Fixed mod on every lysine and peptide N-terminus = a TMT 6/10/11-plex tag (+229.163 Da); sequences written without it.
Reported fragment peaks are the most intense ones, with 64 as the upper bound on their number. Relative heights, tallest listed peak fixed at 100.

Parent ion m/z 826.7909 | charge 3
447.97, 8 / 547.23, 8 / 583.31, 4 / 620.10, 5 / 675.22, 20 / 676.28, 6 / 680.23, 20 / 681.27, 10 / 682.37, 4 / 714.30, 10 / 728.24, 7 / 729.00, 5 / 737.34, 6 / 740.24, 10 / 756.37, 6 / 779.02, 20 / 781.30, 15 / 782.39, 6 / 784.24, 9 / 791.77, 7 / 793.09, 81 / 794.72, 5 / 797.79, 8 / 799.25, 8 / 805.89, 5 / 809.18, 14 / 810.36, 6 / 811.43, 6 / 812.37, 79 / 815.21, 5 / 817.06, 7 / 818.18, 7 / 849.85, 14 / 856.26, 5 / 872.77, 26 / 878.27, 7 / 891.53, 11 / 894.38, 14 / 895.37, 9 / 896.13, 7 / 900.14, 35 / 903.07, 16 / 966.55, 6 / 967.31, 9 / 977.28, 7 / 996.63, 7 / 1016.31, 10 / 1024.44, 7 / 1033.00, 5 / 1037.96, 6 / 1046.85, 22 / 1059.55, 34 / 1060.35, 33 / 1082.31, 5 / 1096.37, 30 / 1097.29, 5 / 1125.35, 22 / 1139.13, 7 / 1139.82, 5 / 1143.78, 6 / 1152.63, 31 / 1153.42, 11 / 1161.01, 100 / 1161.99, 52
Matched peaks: y5 (583.31); y6 (680.23); y7 (781.30); y8 (894.38); y18++ (966.55); y19++ (1016.31); y20++ (1059.55); b3 (547.23); b4 (675.22); b13++ (793.09); b14++ (849.85); b15++ (900.14); b18++ (1046.85); b19++ (1096.37); b20++ (1152.63); b6-NH3 (856.26); b2 or y8++ (447.97); b4 M+1 (676.28); y6 M+1 (681.27); y7 M+1 (782.39); y8 M+1 (895.37)
Likeliest peptide: MSVQPTVSLGGFEITPPVVLR and a sodium ion in place of a proton (+21.982 Da), position not fixed by the fragments
Match confidence: possible
Neutral mass: 2477.351 Da

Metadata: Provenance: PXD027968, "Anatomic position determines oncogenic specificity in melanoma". The biological material was derived from Homo sapiens. The sample: strain: WM3918; material: melanoma cells; genotype: CRKL overexpression; extract: anti-V5 immunoprecipitation; multiplexed groups: V5-tagged CRKL bait (6 replicates) and untagged CRKL control (5 replicates). The protease here was trypsin. The measurements used Orbitrap Fusion Lumos as the mass spectrometer and CID for fragmentation. Fragments were measured at unit resolution, so match them within 0.5 m/z.